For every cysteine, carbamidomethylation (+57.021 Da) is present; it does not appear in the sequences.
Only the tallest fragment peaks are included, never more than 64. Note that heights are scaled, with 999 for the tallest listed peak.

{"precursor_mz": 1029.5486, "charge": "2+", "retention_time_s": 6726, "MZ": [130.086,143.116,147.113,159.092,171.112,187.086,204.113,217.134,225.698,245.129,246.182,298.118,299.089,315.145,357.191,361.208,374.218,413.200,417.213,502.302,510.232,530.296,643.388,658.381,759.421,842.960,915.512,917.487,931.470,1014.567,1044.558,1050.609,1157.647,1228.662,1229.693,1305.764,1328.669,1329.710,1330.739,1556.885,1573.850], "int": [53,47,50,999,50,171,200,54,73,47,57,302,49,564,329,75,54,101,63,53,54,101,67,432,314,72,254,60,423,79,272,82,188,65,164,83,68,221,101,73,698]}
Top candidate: GLWQPFTALLGDTPSIDVK, near certain
PTMs: none; Calculated mass: 2057.0833 Da; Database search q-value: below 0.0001; Protein match: ATP synthase subunit gamma, mitochondrial (A0A3Q7FRU0); Residues: 86-104; Taxon: Solanum lycopersicum; Residues the ladder does not order: G1-L2, P5-F6, G11-D12, P14-I16
Ions assigned:
147.113	y1
246.182	y2
361.208	y3
658.381	y6
759.421	y7
931.470	y9
1044.558	y10
1157.647	y11
1228.662	y12
1329.710	y13
1573.850	y15
171.112	b2
357.191	b3
130.086	y1-NH3
143.116	a2
217.134	PF-CO internal
245.129	PF internal
315.145	WQ internal
413.200	PSID internal
417.213	PFTA internal
530.296	PFTAL internal
159.092	immonium W

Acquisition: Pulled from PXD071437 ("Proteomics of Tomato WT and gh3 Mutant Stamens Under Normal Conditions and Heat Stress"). Sample species: Solanum lycopersicum. The sample: strain: Micro-Tom; material: stamens from 10 mm floral buds. Digestion protease: trypsin. Source instrument: Q Exactive.